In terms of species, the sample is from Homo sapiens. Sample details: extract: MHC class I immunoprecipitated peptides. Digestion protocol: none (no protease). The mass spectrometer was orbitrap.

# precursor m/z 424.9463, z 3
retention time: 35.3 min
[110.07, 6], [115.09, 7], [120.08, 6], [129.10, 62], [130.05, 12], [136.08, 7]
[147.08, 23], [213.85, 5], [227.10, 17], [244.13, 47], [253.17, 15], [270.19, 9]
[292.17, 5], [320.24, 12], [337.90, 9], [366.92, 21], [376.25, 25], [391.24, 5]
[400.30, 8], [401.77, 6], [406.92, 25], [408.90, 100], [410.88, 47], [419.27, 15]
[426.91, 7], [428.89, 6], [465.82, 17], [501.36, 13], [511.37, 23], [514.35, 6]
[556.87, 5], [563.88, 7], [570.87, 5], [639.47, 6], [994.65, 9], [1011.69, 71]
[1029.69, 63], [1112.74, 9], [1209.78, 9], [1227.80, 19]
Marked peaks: b8-H2O at 1011.69 | b8 at 1029.69 | y2 at 244.13 | y1 at 147.08 | b4 at 511.37 | b7 2+ at 465.82 | y2-NH3 at 227.10 | b2-NH3 at 253.17 | parent-NH3 3+ at 419.27 | y1-NH3 at 130.05 | b5 2+ at 320.24 | b2 at 270.19 | b9 2+ at 563.88 | Y immonium at 136.08 | b6 2+ at 401.77 | b5 at 639.47 | internal KY at 292.17 | internal YKV at 391.24
Suggested sequence: LRLKKYKVPQ
Assignment confidence: secure, 99%
Modified residues: none
Calculated mass: 1271.8078 Da
Cleavages seen: 7 of 9
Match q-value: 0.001
Protein's organism: Bos taurus
Neutral mass: 1271.817 Da
Order not fixed by the main ion series: L1-R2, L3-K4